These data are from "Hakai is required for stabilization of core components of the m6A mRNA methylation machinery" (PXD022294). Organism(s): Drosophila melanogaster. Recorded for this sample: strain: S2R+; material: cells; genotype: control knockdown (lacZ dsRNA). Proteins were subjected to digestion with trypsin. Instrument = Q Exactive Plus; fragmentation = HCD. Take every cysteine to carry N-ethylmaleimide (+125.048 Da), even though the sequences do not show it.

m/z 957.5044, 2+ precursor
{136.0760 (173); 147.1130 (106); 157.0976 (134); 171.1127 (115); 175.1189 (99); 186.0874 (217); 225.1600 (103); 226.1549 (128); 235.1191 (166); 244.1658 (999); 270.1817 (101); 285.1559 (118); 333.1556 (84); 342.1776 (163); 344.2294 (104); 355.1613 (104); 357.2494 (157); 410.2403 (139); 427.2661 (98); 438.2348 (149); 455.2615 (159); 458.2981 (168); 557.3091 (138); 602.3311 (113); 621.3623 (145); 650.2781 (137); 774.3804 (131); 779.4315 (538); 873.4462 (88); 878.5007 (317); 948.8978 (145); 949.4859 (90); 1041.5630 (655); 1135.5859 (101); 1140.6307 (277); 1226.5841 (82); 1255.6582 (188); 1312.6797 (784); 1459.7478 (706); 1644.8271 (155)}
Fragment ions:
147.1130,y1
244.1658,y2
357.2494,y3
458.2981,y4
621.3623,y5
779.4315,y7
878.5007,y8
1041.5630,y9
1140.6307,y10
1255.6582,y11
1312.6797,y12
1459.7478,y13
1644.8271,y15
171.1127,b2
270.1817,b3
455.2615,b5
602.3311,b6
774.3804,b8
873.4462,b9
1135.5859,b11
226.1549,y2-H2O
438.2348,b5-NH3
427.2661,a5
157.0976,internal GV
186.0874,internal GQ
285.1559,internal VGQ
333.1556,internal GQF
342.1776,internal GVGQ
136.0760,imm. Y
Match: IGVGQFGDVYVGTYTLPK [99%]
Modifications: none
Elemental formula: C90H136N20O26
Error: +0.4 ppm
Intensity explained: 85%
Observed mass: 1912.994 Da